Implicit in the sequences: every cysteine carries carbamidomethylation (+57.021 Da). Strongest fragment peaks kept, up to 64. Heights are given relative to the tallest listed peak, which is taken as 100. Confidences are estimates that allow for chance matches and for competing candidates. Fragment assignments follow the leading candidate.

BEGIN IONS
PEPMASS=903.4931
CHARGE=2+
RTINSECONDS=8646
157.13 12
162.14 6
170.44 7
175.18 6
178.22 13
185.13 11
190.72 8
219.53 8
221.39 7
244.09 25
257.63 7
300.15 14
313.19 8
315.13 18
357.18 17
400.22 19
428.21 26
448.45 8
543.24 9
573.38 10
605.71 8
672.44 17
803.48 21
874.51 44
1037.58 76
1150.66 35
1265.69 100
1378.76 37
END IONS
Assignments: {"1265.69": "y(11)+", "1037.58": "y(9)+", "874.51": "y(8)+", "1378.76": "y(12)+", "1150.66": "y(10)+", "428.21": "b(5)+", "244.09": "int(ADG)", "803.48": "y(7)+", "400.22": "a(5)+", "315.13": "int(ADGA)", "672.44": "y(6)+", "357.18": "b(4)+", "300.15": "b(3)+", "157.13": "a(2)+", "185.13": "b(2)+", "573.38": "y(5)+"}
Best match: LADGAIDLYAMVVVLSR (99%)
Chemical formula: C81H136N20O24S
Theoretical neutral mass: 1804.9757 Da
Share of listed intensity explained: 83%
Backbone bonds with an ion: 11 of 16
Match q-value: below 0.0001
Protein: Very long-chain specific acyl-CoA dehydrogenase, mitochondrial (ACADVL, P49748)
Protein positions: 568-584
Observed mass: 1804.972 Da

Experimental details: The sample comes from Homo sapiens. Conditions of this sample: material: retinal pigment epithelium, organelle-enriched fraction; clinical group: no AMD (Minnesota Grading System stage 1). Digestion enzyme: trypsin. The spectra were recorded on Orbitrap Fusion Lumos.